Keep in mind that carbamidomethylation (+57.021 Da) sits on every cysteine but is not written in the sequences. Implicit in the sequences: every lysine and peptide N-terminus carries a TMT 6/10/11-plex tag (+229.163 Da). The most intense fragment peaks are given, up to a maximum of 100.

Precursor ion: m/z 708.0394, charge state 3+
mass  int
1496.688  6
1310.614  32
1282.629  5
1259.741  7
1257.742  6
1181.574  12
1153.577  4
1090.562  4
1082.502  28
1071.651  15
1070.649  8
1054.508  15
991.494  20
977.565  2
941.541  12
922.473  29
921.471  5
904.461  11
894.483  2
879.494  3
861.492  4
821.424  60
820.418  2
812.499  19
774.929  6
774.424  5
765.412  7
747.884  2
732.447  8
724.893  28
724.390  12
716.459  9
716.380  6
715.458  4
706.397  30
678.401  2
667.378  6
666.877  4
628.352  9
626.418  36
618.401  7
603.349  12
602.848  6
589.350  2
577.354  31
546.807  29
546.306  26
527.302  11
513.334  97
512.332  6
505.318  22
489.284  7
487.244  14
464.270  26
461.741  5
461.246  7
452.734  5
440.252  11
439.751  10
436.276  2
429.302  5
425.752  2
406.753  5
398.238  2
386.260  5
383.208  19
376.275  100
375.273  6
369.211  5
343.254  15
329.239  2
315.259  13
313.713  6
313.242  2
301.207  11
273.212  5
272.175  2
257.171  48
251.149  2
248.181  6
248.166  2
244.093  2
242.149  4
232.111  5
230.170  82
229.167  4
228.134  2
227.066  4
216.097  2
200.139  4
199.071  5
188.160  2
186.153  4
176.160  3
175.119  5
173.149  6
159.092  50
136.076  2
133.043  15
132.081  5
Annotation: 376.275 is y1; 513.334 is y2; 257.171 is y2²⁺; 626.418 is y3; 313.713 is y3²⁺; 812.499 is y4; 406.753 is y4²⁺; 941.541 is y5; 301.207 is b1; 464.270 is b2; 577.354 is b3; 706.397 is b4; 821.424 is b5; 922.473 is b6; 1082.502 is b7; 1181.574 is b8; 1310.614 is b9; 1496.688 is b10; 398.238 is y4-NH3²⁺; 904.461 is b6-H2O; 273.212 is a1; 436.276 is a2; 678.401 is a4; 1054.508 is a7; 1153.577 is a8; 251.149 is internal-LH; 133.043 is imm(C(cam)); 136.076 is imm(Y); 159.092 is imm(W); 230.170 is tag ion
Ranked matches:
- AYLEDTCVEWLHK: 99%
Elemental formula: C91[13C]8H150N20[15N]2O27S
Bond coverage: 12 of 12
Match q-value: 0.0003
Taxon: Homo sapiens
Observed mass: 2121.096 Da
Order not fixed by the main ion series: none

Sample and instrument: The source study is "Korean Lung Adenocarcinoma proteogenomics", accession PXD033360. The sample was prepared from Homo sapiens. Sample details: material: lung tissue; clinical group: never-smoker lung adenocarcinoma without EGFR or ALK alteration; extract: tryptic peptides, high-pH reversed-phase fraction, global proteome; fraction: 12. The peptides result from digestion with trypsin. Run on Q Exactive, fragmented with HCD.